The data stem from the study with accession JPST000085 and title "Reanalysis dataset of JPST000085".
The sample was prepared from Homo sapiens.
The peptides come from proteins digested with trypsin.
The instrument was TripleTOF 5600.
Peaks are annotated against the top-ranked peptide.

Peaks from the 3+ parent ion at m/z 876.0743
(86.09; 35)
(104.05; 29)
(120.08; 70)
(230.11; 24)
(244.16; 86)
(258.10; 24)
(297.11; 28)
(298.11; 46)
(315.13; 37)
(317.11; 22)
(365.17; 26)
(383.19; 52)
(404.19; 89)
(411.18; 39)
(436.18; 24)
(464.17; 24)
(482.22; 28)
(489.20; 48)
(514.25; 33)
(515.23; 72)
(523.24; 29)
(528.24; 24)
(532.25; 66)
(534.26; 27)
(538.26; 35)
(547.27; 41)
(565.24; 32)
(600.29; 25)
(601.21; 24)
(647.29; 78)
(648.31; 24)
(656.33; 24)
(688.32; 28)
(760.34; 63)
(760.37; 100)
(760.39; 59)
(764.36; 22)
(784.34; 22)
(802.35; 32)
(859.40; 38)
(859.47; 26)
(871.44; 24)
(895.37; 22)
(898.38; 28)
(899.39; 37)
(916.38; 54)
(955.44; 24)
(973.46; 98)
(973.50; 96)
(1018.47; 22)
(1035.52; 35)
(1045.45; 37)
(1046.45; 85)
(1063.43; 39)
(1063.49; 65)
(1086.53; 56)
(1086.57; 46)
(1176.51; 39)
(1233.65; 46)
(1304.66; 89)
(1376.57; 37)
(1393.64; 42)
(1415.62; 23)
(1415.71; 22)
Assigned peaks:
y3 +C(cam)PK	404.19
y4 +Q	532.25
y5 +D	647.29
y6 +L	760.37
y8 +NV	973.46
y9 +L	1086.57
y10 +F	1233.65
y11 +A	1304.66
b3 +QEG	315.13
b6 +IAT	600.29
b8 +SD	802.35
b10 +NF	1063.49
y4-NH3	515.23
y12-NH3	1415.71
b4-NH3	411.18
b5-NH3	482.22
b8-H2O	784.34
b9-H2O	898.38
b9-NH3	899.39
b10-H2O	1045.45
b10-NH3	1046.45
b11-H2O	1176.51
b13-NH3	1376.57
imm. M	104.05
imm. F	120.08
Candidate: QEGIATSDNFMQAFLNVLDQC(cam)PK (confident)
Modifications: carbamidomethylation on C21; Calculated mass: 2625.2203 Da; Matched intensity: 48%; Backbone bonds with an ion: 12 of 22; Source protein: Eukaryotic translation initiation factor 4 gamma 2 (EIF4G2, P78344); Location: 609-631; Measured neutral mass: 2625.201 Da; Order taken from the database: Q1-G3, I4-T6, S7-D8, N9-F10, M11-Q12, N16-V17, C21-K23